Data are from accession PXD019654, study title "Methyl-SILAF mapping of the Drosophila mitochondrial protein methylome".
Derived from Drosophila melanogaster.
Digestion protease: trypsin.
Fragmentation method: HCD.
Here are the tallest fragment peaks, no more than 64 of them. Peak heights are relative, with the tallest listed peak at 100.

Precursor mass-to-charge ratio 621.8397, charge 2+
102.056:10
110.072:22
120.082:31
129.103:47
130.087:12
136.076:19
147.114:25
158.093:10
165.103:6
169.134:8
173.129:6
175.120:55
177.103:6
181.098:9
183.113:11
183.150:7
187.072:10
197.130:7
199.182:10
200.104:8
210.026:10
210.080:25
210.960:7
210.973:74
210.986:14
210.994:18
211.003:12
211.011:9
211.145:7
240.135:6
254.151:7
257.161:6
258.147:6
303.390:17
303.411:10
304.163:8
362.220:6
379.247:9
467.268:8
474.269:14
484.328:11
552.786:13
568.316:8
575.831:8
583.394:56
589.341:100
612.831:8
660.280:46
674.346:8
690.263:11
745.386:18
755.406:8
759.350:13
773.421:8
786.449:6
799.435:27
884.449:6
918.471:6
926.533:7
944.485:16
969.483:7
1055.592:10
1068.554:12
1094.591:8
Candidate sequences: {"C(cam)REVDVPLVR": "firm, 99%"}
Monoisotopic mass: 1241.6550 Da; Precursor mass error: +7.9 ppm; Intensity explained: 24%; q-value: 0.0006; From protein: V-type proton ATPase subunit E (Vha26, P54611); Position in protein: 136-145; Observed mass: 1241.665 Da; Order not fixed by the main ion series: C1-R2, E3-D5, P7-L8
Ions assigned: y1 (175.120), y4 (484.328), y5 (583.394), y8 (926.533), b5 (660.280), b6 (759.350), b8 (969.483), b9 (1068.554), y1-17 (158.093), y2-17 (257.161), precursor-18^2 (612.831), E immonium (102.056)